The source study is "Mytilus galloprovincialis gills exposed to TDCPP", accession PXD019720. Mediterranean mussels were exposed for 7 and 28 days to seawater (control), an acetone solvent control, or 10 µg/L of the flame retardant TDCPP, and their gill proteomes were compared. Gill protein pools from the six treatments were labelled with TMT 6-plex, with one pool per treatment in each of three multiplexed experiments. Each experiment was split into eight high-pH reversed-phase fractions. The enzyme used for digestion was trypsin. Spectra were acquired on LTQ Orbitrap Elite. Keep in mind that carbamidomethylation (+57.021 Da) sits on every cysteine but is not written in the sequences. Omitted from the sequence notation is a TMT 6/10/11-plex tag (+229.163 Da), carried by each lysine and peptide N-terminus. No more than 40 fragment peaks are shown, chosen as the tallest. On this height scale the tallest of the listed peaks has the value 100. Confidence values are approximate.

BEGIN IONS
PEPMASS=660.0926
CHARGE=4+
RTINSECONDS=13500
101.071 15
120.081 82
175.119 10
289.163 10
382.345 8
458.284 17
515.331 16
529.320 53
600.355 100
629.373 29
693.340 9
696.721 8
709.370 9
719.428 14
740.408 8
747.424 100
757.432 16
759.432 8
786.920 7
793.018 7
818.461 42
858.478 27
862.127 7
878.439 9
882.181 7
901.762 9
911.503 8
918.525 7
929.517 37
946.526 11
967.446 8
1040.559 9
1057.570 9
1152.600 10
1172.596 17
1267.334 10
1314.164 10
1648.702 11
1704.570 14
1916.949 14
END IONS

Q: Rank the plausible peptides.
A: EVAAFAQFGSDLDQATQNLLNR, 0.99

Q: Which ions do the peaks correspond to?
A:
m/z 101.071: immonium Q
m/z 120.081: immonium F
m/z 175.119: y1
m/z 289.163: y2
m/z 458.284: b2
m/z 515.331: y4
m/z 529.320: b3
m/z 600.355: b4
m/z 629.373: y5
m/z 719.428: a5
m/z 740.408: y6-NH3
m/z 747.424: b5
m/z 757.432: y6
m/z 818.461: b6
m/z 858.478: y7
m/z 911.503: y8-H2O
m/z 918.525: a7
m/z 929.517: y8
m/z 946.526: b7
m/z 1040.559: y9-NH3
m/z 1057.570: y9
m/z 1172.596: y10